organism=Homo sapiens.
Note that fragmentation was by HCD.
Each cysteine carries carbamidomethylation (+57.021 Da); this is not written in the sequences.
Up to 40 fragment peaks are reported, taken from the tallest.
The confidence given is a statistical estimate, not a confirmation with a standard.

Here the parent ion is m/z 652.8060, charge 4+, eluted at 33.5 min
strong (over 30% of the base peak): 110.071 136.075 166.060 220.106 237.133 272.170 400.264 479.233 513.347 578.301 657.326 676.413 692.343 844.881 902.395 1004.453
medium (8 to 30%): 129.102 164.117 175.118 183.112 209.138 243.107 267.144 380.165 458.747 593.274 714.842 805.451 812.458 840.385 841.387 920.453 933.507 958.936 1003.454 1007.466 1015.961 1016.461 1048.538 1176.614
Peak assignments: immonium H = 110.07; immonium Y = 136.08; y1 = 175.12; a2 = 209.14; b2 = 237.13; internal GGQ = 243.11; y2 = 272.17; internal HGGQ = 380.17; y3 = 400.26; y7-NH3++ = 458.75; b5 = 479.23; y4 = 513.35; b6 = 578.30; y10++ = 657.33; y5 = 676.41; b7 = 692.34; y11++ = 714.84; y6 = 805.45; y13++ = 844.88; b9 = 920.45; y7 = 933.51; y15++ = 958.94; y16++ = 1015.96; y16++ iso1 = 1016.46; y8 = 1048.54
Candidates:
1. VHGGQVNLDMEDHQDQEYIKPR, probability 0.99
Bond coverage: 15 of 21
Source protein: UBX domain-containing protein 2B (UBXN2B, Q14CS0)
Protein positions: 188-209
Measured neutral mass: 2607.195 Da
Order not shown by the fragments: V1-H2, G3-Q5, L8-D9, M10-E11, H13-Q14